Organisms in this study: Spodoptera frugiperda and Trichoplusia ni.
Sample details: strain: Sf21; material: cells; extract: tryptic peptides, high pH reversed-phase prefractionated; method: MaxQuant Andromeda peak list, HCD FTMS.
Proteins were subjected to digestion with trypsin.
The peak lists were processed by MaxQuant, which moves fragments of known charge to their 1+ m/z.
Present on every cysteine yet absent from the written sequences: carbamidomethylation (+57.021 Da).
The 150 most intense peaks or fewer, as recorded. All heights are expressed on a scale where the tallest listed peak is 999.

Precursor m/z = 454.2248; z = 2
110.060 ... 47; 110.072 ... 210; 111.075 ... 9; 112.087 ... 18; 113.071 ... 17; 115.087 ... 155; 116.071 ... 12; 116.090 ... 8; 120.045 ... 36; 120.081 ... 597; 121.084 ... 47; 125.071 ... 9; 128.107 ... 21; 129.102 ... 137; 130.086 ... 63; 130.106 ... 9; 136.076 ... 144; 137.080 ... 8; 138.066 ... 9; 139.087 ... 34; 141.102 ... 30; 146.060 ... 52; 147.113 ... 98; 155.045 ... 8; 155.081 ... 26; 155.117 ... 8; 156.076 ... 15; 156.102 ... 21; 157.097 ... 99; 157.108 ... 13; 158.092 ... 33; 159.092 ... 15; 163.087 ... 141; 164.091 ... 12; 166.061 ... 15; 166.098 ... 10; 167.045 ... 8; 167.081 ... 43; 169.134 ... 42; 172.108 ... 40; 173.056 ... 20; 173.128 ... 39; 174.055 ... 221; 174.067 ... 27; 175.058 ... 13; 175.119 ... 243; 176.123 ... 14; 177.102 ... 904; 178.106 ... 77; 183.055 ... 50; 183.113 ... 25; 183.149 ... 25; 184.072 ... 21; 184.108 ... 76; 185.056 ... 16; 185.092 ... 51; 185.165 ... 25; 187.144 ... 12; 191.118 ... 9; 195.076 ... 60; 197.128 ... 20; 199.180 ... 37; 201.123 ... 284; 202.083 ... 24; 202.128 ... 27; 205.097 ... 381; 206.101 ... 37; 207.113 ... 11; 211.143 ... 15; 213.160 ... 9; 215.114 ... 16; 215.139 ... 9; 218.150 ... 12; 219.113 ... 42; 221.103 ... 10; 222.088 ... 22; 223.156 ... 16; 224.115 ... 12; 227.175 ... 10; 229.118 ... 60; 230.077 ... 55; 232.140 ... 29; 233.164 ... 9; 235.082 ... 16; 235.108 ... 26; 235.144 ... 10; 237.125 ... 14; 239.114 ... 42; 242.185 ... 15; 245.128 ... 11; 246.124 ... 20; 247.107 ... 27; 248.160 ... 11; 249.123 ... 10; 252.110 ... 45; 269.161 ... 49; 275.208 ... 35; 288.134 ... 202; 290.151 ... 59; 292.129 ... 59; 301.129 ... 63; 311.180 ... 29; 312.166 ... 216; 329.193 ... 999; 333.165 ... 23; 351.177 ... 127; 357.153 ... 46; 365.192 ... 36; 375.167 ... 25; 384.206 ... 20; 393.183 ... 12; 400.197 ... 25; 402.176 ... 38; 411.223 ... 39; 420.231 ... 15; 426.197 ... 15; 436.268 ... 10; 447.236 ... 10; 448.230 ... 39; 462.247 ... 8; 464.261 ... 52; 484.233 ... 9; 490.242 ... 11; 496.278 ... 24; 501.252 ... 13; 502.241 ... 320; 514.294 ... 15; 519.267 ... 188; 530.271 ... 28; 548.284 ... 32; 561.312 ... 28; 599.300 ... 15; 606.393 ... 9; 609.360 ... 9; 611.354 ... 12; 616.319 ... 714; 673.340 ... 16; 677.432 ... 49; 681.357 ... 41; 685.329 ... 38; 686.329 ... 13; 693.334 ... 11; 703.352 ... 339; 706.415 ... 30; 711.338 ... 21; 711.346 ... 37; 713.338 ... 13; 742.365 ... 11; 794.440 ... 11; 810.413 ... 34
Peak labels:
m/z 175.119: y1 +R
m/z 232.140: y2 +G
m/z 329.193: y3 +P
m/z 519.267: y4 +W(+3.99)
m/z 616.319: y5 +P
m/z 703.352: y6 +S
m/z 205.097: b2 +GF
m/z 292.129: b3 +S
m/z 157.108: y1-H2O
m/z 158.092: y1-NH3
m/z 215.114: y2-NH3
m/z 311.180: y3-H2O
m/z 312.166: y3-NH3
m/z 502.241: y4-NH3
m/z 177.102: a2
m/z 155.081: internal PG
m/z 157.097: internal SP-CO
m/z 167.081: internal SP-H2O
m/z 185.092: internal SP
m/z 207.113: internal FS-CO
m/z 235.108: internal FS
m/z 288.134: internal PW(+3.99)
m/z 357.153: internal SPW(+3.99)-H2O
m/z 375.167: internal SPW(+3.99)
m/z 112.087: Imm-R-NH3
m/z 120.081: Imm-F
m/z 159.092: Imm-W
m/z 121.084: Imm-F isotope
m/z 176.123: y1 isotope
m/z 178.106: a2 isotope
m/z 206.101: b2 isotope
Top candidate: GFSPW(+3.99)PGR (probable)
Modified residues: oxidation to kynurenine on W5
Monoisotopic mass: 906.4348 Da
Error: +0.3 ppm
Measured neutral mass: 906.435 Da